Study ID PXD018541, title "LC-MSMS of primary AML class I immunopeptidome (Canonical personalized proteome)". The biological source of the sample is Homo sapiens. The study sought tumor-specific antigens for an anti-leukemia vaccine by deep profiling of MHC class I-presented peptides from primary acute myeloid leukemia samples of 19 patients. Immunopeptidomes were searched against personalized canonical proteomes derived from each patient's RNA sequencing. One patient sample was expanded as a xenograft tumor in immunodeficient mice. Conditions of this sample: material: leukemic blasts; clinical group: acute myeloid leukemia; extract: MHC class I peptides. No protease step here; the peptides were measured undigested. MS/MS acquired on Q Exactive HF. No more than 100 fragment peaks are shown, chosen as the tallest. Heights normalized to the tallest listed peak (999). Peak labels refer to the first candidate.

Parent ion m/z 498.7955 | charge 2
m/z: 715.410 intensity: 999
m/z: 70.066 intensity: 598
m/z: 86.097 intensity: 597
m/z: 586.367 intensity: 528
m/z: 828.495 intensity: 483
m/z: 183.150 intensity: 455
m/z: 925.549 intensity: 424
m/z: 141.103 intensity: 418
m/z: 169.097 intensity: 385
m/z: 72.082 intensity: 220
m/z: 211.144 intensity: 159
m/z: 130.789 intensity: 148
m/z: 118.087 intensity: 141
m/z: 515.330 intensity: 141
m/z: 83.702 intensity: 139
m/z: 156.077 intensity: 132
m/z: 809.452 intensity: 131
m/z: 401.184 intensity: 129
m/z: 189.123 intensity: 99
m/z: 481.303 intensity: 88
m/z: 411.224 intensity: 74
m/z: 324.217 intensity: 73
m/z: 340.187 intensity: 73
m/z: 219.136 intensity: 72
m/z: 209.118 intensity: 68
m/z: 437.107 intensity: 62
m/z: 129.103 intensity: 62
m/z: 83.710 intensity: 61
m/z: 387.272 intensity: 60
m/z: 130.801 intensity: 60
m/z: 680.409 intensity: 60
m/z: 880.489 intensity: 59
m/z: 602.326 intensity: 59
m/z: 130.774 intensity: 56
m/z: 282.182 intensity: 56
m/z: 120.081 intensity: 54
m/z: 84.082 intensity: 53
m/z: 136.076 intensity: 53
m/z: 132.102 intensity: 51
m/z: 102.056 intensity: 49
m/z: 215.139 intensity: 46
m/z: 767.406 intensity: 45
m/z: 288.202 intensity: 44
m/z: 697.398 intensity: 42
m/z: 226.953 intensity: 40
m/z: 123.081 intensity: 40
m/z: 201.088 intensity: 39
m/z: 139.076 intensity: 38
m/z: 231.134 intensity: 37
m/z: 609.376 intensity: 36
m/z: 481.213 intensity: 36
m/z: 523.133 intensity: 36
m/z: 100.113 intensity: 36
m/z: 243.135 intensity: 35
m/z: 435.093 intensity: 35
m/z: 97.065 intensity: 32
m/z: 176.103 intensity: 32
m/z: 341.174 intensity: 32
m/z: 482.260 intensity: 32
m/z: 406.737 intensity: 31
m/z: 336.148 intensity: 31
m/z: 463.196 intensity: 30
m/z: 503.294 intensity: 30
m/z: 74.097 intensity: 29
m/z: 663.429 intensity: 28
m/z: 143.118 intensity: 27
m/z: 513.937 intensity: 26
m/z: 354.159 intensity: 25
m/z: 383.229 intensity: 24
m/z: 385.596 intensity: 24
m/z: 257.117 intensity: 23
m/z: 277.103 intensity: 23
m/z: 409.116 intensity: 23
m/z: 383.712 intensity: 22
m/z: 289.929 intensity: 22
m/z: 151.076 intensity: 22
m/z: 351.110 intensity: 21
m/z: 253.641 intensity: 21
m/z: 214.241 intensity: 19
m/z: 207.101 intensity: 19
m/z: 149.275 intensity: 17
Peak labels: 715.410 y6 | 70.066 Imm-P | 86.097 Imm-L/I | 586.367 y5 | 828.495 y7 | 183.150 PI-CO internal | 925.549 y8 | 141.103 a2 | 169.097 b2 | 72.082 Imm-V | 211.144 PI internal | 515.330 y4 | 411.224 b4 | 340.187 PIE internal | 387.272 y3 | 282.182 b3 | 132.102 y1 | 102.056 Imm-E | 215.139 IE-CO internal | 288.202 y2 | 697.398 y6-H2O | 201.088 EA internal | 243.135 IE internal | 482.260 b5 | 383.229 a4
Matches:
- APIEAQVRL | confident, 99%
Modified residues: none
Calculated monoisotopic mass: 995.5764 Da
Mass error: +0.1 ppm
Organism: Homo sapiens
Residues whose order the peaks leave open: none